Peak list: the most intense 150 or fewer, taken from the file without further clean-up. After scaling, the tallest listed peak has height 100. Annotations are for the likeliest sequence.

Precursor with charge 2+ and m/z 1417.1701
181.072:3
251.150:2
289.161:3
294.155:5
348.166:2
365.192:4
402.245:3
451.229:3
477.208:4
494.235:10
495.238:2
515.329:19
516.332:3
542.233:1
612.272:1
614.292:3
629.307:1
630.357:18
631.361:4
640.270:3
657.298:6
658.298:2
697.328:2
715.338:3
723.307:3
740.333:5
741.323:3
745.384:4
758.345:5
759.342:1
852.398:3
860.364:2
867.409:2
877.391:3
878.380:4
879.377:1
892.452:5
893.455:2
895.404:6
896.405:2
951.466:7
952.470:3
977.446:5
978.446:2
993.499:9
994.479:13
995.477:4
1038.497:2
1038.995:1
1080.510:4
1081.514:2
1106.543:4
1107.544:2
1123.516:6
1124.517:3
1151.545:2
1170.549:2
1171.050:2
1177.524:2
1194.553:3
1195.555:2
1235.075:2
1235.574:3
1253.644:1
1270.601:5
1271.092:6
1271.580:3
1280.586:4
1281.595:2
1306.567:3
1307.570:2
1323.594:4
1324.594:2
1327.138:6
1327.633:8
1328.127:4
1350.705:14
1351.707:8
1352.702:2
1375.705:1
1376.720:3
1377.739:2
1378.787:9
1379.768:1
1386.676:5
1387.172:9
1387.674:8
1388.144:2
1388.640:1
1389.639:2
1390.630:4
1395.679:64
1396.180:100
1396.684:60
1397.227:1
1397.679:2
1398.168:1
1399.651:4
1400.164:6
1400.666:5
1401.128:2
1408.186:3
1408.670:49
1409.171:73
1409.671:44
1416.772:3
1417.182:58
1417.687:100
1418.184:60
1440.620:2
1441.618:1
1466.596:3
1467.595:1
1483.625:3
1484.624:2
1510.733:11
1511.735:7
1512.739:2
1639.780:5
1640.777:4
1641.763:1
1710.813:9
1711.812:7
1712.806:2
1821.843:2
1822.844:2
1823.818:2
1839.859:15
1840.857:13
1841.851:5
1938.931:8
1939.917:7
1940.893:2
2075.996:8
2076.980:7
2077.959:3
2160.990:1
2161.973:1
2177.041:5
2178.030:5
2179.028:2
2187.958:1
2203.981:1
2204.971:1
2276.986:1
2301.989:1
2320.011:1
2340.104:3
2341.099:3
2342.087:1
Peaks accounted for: 181.072 -> b(1) | 289.161 -> y(2) | 294.155 -> b(2) | 365.192 -> b(3) | 402.245 -> y(3) | 494.235 -> b(4) | 495.238 -> b(4) iso1 | 515.329 -> y(4) | 516.332 -> y(4) iso1 | 629.307 -> a(5) | 630.357 -> y(5) | 631.361 -> y(5) iso1 | 657.298 -> b(5) | 658.298 -> b(5) iso1 | 740.333 -> b(6)-18 | 745.384 -> y(6) | 758.345 -> b(6) | 759.342 -> b(6) iso1 | 867.409 -> a(7) | 877.391 -> b(7)-18 | 892.452 -> y(7) | 893.455 -> y(7) iso1 | 895.404 -> b(7) | 896.405 -> b(7) iso1 | 993.499 -> y(8) | 994.479 -> b(8) | 995.477 -> b(8) iso1 | 1038.497 -> y(17)^2 | 1038.995 -> y(17)^2 iso1 | 1080.510 -> y(18)-17^2 | 1123.516 -> b(9) | 1124.517 -> b(9) iso1 | 1170.549 -> y(19)^2 | 1171.050 -> y(19)^2 iso1 | 1194.553 -> b(10) | 1195.555 -> b(10) iso1 | 1235.075 -> y(20)^2 | 1235.574 -> y(20)^2 iso1 | 1253.644 -> y(10) | 1270.601 -> y(21)^2 | 1271.092 -> y(21)^2 iso1 | 1323.594 -> b(11) | 1324.594 -> b(11) iso1 | 1327.138 -> y(22)^2 | 1327.633 -> y(22)^2 iso1 | 1328.127 -> y(22)^2 iso2 | 1350.705 -> y(11) | 1351.707 -> y(11) iso1 | 1352.702 -> y(11) iso2 | 1483.625 -> b(12) | 1484.624 -> b(12) iso1 | 1510.733 -> y(12) | 1511.735 -> y(12) iso1 | 1512.739 -> y(12) iso2 | 1639.780 -> y(13) | 1640.777 -> y(13) iso1 | 1710.813 -> y(14) | 1711.812 -> y(14) iso1 | 1712.806 -> y(14) iso2 | 1821.843 -> y(15)-18 | 1822.844 -> y(15)-18 iso1 | 1839.859 -> y(15) | 1840.857 -> y(15) iso1 | 1841.851 -> y(15) iso2 | 1938.931 -> y(16) | 2075.996 -> y(17) | 2177.041 -> y(18) | 2178.030 -> y(18) iso1 | 2179.028 -> y(18) iso2 | 2203.981 -> b(18) | 2204.971 -> b(18) iso1 | 2340.104 -> y(19) | 2341.099 -> y(19) iso1 | 2342.087 -> y(19) iso2
First choice: (carb)-HLAEYTHVEAEC(cam)PFLTFDDLLNR
Estimated probability: 99%
Formula: C126H185N33O40S | Theoretical neutral mass: 2832.3177 Da | Mass error: +2.8 ppm | Backbone bonds with an ion: 20 of 22 | Species: Homo sapiens | Residues the ladder does not order: F14-L15, N22-R23

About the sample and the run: Sample species: Homo sapiens. Recorded for this sample: strain: BT-474; material: cultured breast cancer cells; extract: full proteome, hydrophilic strong anion exchange fractionation; fraction: 24. Digestion protease: trypsin. Fragmentation by HCD.